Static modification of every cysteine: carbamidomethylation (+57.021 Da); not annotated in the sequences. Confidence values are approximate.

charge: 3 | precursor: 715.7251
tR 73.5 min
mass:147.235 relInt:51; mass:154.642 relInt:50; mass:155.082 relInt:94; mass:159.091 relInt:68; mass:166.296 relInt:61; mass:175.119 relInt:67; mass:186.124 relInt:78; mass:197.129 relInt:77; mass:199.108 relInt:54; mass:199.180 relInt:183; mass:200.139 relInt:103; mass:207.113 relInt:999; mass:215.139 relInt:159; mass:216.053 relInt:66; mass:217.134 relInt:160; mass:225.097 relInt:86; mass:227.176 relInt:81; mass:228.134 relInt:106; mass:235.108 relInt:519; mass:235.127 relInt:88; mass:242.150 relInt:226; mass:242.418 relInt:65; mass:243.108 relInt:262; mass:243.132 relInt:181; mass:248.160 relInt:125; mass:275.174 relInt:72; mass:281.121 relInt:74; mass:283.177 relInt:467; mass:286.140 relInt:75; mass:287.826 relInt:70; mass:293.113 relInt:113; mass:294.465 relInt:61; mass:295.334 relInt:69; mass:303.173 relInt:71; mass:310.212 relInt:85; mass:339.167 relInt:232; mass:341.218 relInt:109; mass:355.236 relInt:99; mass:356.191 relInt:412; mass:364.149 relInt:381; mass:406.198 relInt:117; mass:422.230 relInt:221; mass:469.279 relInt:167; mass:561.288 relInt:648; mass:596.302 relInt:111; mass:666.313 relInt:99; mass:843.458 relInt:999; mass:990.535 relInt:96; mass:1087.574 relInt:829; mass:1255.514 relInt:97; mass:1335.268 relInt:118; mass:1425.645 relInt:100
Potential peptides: {"AYELLQNLLPFPGKPSETK": "90%"}
Modified residues: none; Calculated monoisotopic mass: 2144.1518 Da; Mass error: +0.8 ppm; Matched intensity: 79%; Bond coverage: 7 of 18; From protein: Mitochondrial aspartate-glutamate transporter AGC1 (MMYC01_206877, A0A175VYB1); Residues: 619-637; Order not fixed by the main ion series: A1-Y2, L4-L9, P12-K14, P15-E17, T18-K19
Matched peaks: y2 = 248.160, y5 = 561.288, y8 = 843.458, y8++ = 422.230, y9 = 990.535, y10 = 1087.574, b2 = 235.108, b3 = 364.149, a2 = 207.113, int(PG) = 155.082, int(GK) = 186.124, int(LL-CO) = 199.180, int(NL-CO) = 200.139, int(EL-CO) = 215.139, int(LL) = 227.176, int(NL) = 228.134, int(LQ) = 242.150, int(QN) = 243.108, int(EL) = 243.132, int(PGK) = 283.177, int(YE) = 293.113, int(NLL) = 341.218, int(LLQ) = 355.236, int(LQN) = 356.191, int(YEL) = 406.198, int(LLQN) = 469.279, int(PGKPSE) = 596.302

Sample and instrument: The sample derives from Madurella mycetomatis. Conditions of this sample: strain: MM55; material: mycelia; treatment: iron limitation; time: 7 days; medium: iron-deplete yeast nitrogen base with glucose and glutamine, pH 6.5; extract: SDS lysate, FASP tryptic digest. Protease used: trypsin. For these measurements the instrument was Q Exactive and fragmentation was done by HCD.